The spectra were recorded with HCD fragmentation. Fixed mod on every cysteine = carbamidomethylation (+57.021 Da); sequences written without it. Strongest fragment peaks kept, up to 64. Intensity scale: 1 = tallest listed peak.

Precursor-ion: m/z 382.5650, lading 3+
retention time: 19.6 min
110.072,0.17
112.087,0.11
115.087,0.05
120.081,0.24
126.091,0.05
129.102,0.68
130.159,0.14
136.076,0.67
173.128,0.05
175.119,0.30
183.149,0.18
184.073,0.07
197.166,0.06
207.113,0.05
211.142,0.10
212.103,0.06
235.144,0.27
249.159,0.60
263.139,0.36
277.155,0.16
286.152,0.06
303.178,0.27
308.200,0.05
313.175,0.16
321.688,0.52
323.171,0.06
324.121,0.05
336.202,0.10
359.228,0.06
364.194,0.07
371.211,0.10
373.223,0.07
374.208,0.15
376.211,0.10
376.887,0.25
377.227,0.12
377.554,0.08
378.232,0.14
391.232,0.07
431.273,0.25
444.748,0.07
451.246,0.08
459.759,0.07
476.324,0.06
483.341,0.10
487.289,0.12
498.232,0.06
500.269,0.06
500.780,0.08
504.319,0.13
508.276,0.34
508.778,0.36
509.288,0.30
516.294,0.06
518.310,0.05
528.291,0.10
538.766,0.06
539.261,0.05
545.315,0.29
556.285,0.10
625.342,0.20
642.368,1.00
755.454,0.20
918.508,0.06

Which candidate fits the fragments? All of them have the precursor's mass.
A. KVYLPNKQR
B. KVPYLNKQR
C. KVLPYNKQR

The peptide is KVYLPNKQR (A). Matched b and y ions stand at 13 for A, 7 for B and 7 for C.

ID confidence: very high
Identified fragments: imm(R-NH3) 112.087; imm(Y) 136.076; y1 175.119; b2-NH3 211.142; int. PN 212.103; int. VY-CO 235.144; int. YL-CO 249.159; int. VY 263.139; int. YL 277.155; y2-NH3 286.152; y2 303.178; y5-NH3^2 313.175; y5^2 321.688; b3-H2O 373.223; b3-NH3 374.208; precursor-NH3^3 376.887; y6^2 378.232; b3 391.232; y3 431.273; y7-NH3^2 451.246; y7^2 459.759; a4 476.324; b4-NH3 487.289; y8-NH3^2 500.780; b4 504.319; y8^2 509.288; y4-NH3 528.291; y4 545.315; y5-NH3 625.342; y5 642.368; y6 755.454; y7 918.508